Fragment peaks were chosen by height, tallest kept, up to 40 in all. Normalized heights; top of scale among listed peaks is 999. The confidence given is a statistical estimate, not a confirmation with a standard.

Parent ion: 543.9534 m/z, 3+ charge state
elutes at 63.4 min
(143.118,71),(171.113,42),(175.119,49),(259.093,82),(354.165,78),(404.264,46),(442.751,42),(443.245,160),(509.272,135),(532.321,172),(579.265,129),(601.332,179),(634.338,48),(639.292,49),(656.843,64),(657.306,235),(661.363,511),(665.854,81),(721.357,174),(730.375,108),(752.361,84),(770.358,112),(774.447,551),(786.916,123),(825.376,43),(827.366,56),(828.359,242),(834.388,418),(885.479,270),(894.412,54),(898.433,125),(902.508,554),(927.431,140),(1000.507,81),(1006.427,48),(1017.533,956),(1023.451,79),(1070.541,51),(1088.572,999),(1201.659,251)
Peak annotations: 143.118 a2; 171.113 b2; 175.119 y1; 259.093 int. EE; 404.264 y3; 442.751 y7-18^2; 443.245 y7-17^2; 509.272 y8^2; 532.321 y4; 601.332 y10^2; 656.843 y11-18^2; 661.363 y5; 665.854 y11^2; 730.375 y12^2; 774.447 y6; 885.479 y7-17; 902.508 y7; 1000.507 y8-17; 1017.533 y8; 1088.572 y9; 1201.659 y10
Candidate sequences: {"AVEELADQLEQTKR": 0.99}
Monoisotopic mass: 1628.8370 Da | Precursor error: +0.9 ppm | Matched intensity: 70% | Cleavages seen: 11 of 13 | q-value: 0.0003 | Organism: Mus musculus | Precursor neutral mass: 1628.838 Da | Cleavage: one end was not made by the enzyme

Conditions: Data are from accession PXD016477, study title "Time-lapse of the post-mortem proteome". In terms of species, the sample is from Mus musculus. Recorded for this sample: strain: CBB6F1; material: mandible (dentary); genotype: wild type; treatment: post-mortem at 21 °C; time: 24 h post-mortem. Cleaved with trypsin. Source instrument: Q Exactive.